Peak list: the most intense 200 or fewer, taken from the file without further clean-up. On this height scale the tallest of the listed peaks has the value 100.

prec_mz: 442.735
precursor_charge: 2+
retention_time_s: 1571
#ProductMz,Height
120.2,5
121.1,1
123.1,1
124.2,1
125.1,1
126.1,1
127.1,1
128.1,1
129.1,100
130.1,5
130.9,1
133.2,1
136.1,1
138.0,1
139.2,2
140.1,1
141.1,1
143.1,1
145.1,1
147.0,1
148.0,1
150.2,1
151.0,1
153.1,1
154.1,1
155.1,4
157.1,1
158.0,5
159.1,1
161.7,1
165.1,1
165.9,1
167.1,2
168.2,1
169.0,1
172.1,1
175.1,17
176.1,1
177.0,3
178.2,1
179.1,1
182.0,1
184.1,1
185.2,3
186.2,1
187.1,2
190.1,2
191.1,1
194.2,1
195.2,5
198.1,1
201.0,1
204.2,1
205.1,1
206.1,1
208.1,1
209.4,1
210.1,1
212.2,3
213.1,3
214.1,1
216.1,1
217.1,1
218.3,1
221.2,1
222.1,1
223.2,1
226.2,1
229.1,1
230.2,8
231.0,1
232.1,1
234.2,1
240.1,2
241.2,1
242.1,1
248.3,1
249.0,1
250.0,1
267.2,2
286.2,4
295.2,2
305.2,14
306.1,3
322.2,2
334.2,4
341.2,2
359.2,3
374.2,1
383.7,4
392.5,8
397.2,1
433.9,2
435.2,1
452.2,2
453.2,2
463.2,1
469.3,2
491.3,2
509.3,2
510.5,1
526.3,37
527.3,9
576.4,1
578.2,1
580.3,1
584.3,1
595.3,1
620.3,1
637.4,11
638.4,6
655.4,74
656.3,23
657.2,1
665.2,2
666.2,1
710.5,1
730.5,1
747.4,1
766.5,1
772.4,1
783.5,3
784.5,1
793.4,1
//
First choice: TKEGFFR
Est. probability: 0.99
Modifications: none
Molecular formula: C41H61N11O11
Monoisotopic mass: 883.4552 Da
Share of listed intensity explained: 52%
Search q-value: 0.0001
Protein's organism: Mycolicibacterium smegmatis
Measured neutral mass: 883.455 Da
Stretches of unproven order: none
Fragment ions: 120.2 = F immonium; 175.1 = y(1); 212.2 = b(2)-H2O; 213.1 = b(2)-NH3; 230.2 = b(2); 305.2 = y(2)-NH3; 322.2 = y(2); 359.2 = b(3); 392.5 = y(6)++; 469.3 = y(3); 526.3 = y(4); 527.3 = y(4) iso1; 637.4 = y(5)-H2O; 655.4 = y(5); 656.3 = y(5) iso1; 783.5 = y(6); 784.5 = y(6) iso1

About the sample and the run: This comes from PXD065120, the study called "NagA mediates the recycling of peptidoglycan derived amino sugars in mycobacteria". The sample analysed here came from Mycolicibacterium smegmatis. Experimental condition: material: whole cells; medium: Middlebrook 7H9; time: mid-exponential phase (OD600 0.8); genotype: wild type. The enzyme used for digestion was trypsin. The mass spectrometer was Orbitrap Fusion. Fragments were measured at unit resolution, so match them within 0.5 m/z.